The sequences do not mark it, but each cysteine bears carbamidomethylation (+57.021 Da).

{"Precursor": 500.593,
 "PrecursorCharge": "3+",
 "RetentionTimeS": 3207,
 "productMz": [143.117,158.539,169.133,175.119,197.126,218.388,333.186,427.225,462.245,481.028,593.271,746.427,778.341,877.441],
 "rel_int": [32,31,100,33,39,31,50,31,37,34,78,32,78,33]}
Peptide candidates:
1. GGIQAVPVGQMEASR (prob. 0.90)
Modified residues: none | Molecular formula: C62H106N20O21S | Explained intensity: 64% | Backbone bonds with an ion: 5 of 14 | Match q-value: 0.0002 | Protein match: Amino acid ABC transporter, amino acid-binding protein/permease protein (SP_1241, A0A0H2UQ91) | Position in protein: 615-629 | Neutral mass: 1498.757 Da
Fragment annotation:
175.119: y1
333.186: y3
593.271: y5
778.341: y7
427.225: b5
169.133: VP-CO internal
197.126: VP internal

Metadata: The biological source of the sample is Streptococcus pneumoniae TIGR4. Purified 70S ribosomes were lysed in LDS buffer with nuclease. 20 µg of protein was run partway into a 10% Bis-Tris gel and Coomassie stained. Each lane was cut into three slices and digested with trypsin. LC-MS/MS on a Q Exactive HF. Experimental condition: strain: TIGR4; material: purified 70S ribosome; extract: in-gel trypsin digest, three gel slices. Proteins were digested with trypsin. The instrument in this experiment was Q Exactive HF.